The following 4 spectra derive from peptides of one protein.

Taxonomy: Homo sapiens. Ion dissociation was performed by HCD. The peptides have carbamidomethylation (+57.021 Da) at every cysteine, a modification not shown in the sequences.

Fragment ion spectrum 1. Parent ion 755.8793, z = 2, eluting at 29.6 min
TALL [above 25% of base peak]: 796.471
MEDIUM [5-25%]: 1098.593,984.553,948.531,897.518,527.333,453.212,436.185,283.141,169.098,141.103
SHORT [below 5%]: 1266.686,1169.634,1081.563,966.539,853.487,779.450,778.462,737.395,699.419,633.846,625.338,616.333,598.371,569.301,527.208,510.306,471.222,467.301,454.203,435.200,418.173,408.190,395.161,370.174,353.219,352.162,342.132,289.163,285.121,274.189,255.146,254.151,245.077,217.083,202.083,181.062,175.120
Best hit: DEPANSTPTAPGVVR
Estimated probability: 99%
Peak identities:
int PA-CO: 141.103
int PA: 169.098
y1: 175.120
int NS: 202.083
a2: 217.083
b2: 245.077
int PGV: 254.151
y2: 274.189
int PAN: 283.141
b3: 342.132
int PGVV: 353.219
int PANS: 370.174
b4-H2O: 395.161
int PANST: 471.222
y5-NH3: 510.306
b5: 527.208
y5: 527.333
y6: 598.371
y13-NH3 2+: 625.338
y13 2+: 633.846
y7: 699.419
y8-H2O: 778.462
y8-NH3: 779.450
y8: 796.471
y9: 897.518
y10-H2O: 966.539
y10: 984.553
y11-NH3: 1081.563
y11: 1098.593
y12: 1169.634
y13: 1266.686

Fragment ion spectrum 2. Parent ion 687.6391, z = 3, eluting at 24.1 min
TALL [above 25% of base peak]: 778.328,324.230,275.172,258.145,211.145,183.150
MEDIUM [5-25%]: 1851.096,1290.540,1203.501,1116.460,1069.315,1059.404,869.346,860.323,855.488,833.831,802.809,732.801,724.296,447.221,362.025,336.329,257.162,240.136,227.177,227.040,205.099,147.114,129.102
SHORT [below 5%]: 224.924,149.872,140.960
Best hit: PLLASDSSSSGGSHSEDGDQK
Estimated probability: 99%
Peak identities:
y1-H2O: 129.102
y1: 147.114
a2: 183.150
b2: 211.145
int LL: 227.177
y2-H2O: 257.162
y2-NH3: 258.145
y2: 275.172
b3: 324.230
y4: 447.221
y15-NH3 2+: 724.296
y15 2+: 732.801
y7: 778.328
y17 2+: 833.831
y18 2+: 869.346
y11: 1116.460
y12: 1203.501
y13: 1290.540

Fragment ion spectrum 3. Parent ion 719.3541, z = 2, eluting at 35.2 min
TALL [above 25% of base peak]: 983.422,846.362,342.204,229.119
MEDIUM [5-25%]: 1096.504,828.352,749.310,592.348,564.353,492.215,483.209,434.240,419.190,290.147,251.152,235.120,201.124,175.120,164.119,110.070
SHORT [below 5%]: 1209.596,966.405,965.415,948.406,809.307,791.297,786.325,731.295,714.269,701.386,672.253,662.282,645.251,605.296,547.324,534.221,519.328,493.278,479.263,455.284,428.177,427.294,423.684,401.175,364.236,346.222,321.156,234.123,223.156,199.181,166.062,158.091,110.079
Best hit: VELIHPSQDEDR
Estimated probability: 99%
Peak identities:
immonium H: 110.070
y1-NH3: 158.091
y1: 175.120
a2: 201.124
int IH-CO: 223.156
b2: 229.119
int HP: 235.120
int IH: 251.152
y2: 290.147
b3: 342.204
int LIH: 364.236
y3-H2O: 401.175
y3: 419.190
y7 2+: 423.684
a4: 427.294
int PSQD: 428.177
b4: 455.284
y8-H2O 2+: 483.209
y8 2+: 492.215
int ELIH: 493.278
y4: 534.221
a5: 564.353
b5: 592.348
y10 2+: 605.296
y5-NH3: 645.251
y5: 662.282
int PSQDED: 672.253
y6-H2O: 731.295
y6: 749.310
y7-H2O: 828.352
y7: 846.362
y8-H2O: 965.415
y8: 983.422
y9: 1096.504
y10: 1209.596

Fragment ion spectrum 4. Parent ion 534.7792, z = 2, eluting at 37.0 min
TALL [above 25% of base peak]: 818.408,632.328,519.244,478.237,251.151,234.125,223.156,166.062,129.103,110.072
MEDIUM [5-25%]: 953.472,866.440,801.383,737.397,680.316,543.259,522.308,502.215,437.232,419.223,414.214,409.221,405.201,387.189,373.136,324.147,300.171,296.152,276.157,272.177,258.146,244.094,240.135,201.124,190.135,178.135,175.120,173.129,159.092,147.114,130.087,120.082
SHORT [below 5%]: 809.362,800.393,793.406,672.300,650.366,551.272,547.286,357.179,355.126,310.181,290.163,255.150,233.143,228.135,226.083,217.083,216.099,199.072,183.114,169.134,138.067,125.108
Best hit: LHWLNEEK
Estimated probability: 99%
Peak identities:
immonium H: 110.072
y1-H2O: 129.103
y1-NH3: 130.087
y1: 147.114
immonium W: 159.092
int NE-CO: 216.099
a2: 223.156
int NE-H2O: 226.083
int LN: 228.135
b2-H2O: 233.143
int NE: 244.094
b2: 251.151
y2-H2O: 258.146
int WL-CO: 272.177
y2: 276.157
int HW-CO: 296.152
int WL: 300.171
int HW: 324.147
int NEE-H2O: 355.126
int LNE: 357.179
int NEE: 373.136
y3-H2O: 387.189
y3: 405.201
int WLN: 414.214
b3-H2O: 419.223
b3: 437.232
y7 2+: 478.237
y4-NH3: 502.215
y4: 519.244
int WLNE: 543.259
int HWLN: 551.272
y5: 632.328
b6: 793.406
y6-H2O: 800.393
y6-NH3: 801.383
y6: 818.408

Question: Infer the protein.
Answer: Serine/threonine-protein phosphatase 6 regulatory subunit 2 (PPP6R2, O75170).

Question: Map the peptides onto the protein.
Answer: LHWLNEEK (183-190), VELIHPSQDEDR (196-207), DEPANSTPTAPGVVR (718-732), PLLASDSSSSGGSHSEDGDQK (816-836).

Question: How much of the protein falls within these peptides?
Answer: Coverage by residue: 56 of 966 (6%).